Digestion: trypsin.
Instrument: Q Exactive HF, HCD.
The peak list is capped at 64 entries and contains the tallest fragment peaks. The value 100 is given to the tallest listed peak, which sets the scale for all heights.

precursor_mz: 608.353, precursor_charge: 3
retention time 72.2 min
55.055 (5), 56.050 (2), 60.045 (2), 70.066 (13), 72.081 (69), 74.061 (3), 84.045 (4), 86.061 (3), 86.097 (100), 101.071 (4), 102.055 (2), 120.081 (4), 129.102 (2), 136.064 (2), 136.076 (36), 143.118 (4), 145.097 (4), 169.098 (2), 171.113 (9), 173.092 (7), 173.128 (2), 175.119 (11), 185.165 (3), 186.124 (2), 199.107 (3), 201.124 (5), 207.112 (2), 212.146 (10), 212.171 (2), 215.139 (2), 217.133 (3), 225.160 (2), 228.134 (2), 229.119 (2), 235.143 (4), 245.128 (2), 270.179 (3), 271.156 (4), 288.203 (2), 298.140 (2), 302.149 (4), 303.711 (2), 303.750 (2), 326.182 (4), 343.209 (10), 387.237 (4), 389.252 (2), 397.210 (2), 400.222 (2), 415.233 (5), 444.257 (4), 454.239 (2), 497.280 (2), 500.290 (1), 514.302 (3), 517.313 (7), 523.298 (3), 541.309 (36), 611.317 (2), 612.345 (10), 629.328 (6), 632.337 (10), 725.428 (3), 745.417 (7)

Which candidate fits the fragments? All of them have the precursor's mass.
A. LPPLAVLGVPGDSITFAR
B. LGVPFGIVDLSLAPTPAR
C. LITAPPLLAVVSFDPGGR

Select B (LGVPFGIVDLSLAPTPAR). Matched fragment ions of the b and y series: 1 for A, 10 for B and 1 for C.

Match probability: 0.99
Ions assigned: 60.045: Imm-S, 70.066: Imm-P, 72.081: Imm-V, 74.061: Imm-T, 86.097: Imm-L/I, 120.081: Imm-F, 143.118: a2, 169.098: int. AP, 171.113: b2, 173.128: int. LS-CO, 175.119: y1, 199.107: int. PT, 201.124: int. LS, 217.133: int. PF-CO, 229.119: int. DL, 245.128: int. PF, 270.179: b3, 271.156: y5++, 302.149: int. PFG, 326.182: y3-NH3, 343.209: y3, 415.233: int. PFGI, 444.257: y4, 514.302: b5, 523.298: y5-H2O, 541.309: y5, 612.345: y6, 725.428: y7
Probable second peptide in the scan: TAVQQTLAYVLDQTLR [z=3] - 173.092: b2, 288.203: y2, 389.252: y3, 400.222: b4, 629.328: b6, 632.337: y5, 745.417: y6